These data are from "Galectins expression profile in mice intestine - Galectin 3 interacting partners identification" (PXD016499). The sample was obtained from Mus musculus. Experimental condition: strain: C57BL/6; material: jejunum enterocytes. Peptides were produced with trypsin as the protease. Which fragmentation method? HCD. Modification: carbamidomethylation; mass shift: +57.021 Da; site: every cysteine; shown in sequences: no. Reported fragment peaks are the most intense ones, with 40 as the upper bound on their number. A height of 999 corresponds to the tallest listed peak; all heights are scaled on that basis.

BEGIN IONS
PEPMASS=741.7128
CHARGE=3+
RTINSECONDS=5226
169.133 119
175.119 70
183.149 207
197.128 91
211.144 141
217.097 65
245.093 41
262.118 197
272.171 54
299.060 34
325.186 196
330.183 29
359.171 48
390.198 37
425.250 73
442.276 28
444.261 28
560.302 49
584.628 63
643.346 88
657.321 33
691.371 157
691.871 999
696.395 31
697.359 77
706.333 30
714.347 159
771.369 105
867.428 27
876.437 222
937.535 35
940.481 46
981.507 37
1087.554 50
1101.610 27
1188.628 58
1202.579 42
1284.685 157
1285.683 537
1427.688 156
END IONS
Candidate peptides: {"FNPLPLNPQDFSGVHGINEK": "99%"}
Mods: none | Formula: C101H151N27O30 | Calculated mass: 2222.1120 Da | Mass error: +2.0 ppm | Intensity explained: 32% | Backbone bonds with an ion: 12 of 19 | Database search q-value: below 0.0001 | Protein: N-fatty-acyl-amino acid synthase/hydrolase PM20D1 (Pm20d1, Q8C165) | Organism: Mus musculus | Observed mass: 2222.117 Da
Identified fragments:
- b2-NH3, 245.09
- b2, 262.12
- int NPL, 325.19
- b3, 359.17
- y3, 390.20
- y5, 560.30
- y6, 697.36
- y13(2+), 714.35
- y14(2+), 771.37
- y16-H2O(2+), 867.43
- y16(2+), 876.44
- y9, 940.48
- y18(2+), 981.51
- y10, 1087.55
- y11, 1202.58
- b13, 1427.69